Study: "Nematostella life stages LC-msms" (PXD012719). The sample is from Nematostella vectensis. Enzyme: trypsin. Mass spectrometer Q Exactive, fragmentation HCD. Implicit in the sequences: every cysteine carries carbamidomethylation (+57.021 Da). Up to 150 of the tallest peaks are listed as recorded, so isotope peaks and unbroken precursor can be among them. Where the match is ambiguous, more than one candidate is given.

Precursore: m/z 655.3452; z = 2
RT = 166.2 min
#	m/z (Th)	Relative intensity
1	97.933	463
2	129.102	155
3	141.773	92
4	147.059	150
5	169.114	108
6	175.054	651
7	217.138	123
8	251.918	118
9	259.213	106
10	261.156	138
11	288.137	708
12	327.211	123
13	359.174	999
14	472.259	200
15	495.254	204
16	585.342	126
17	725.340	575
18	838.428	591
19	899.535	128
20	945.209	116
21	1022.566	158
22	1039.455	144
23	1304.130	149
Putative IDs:
1. [+43.0058]-MIAILTESFGGK	90%
Mods: carbamylation on the N-terminus; Formula: C58H96N14O18S; Error: +0.8 ppm; Share of listed intensity explained: 74%; Backbone bonds with an ion: 7 of 11; Order not shown by the fragments: T6-E7, S8-F9, G10-K12
Interpreted peaks: 129.10 y1-H2O, 147.06 a1, 175.05 b1, 261.16 y3, 288.14 b2, 359.17 b3, 472.26 b4, 495.25 y5, 585.34 b5, 725.34 y7, 838.43 y8, 1022.57 y10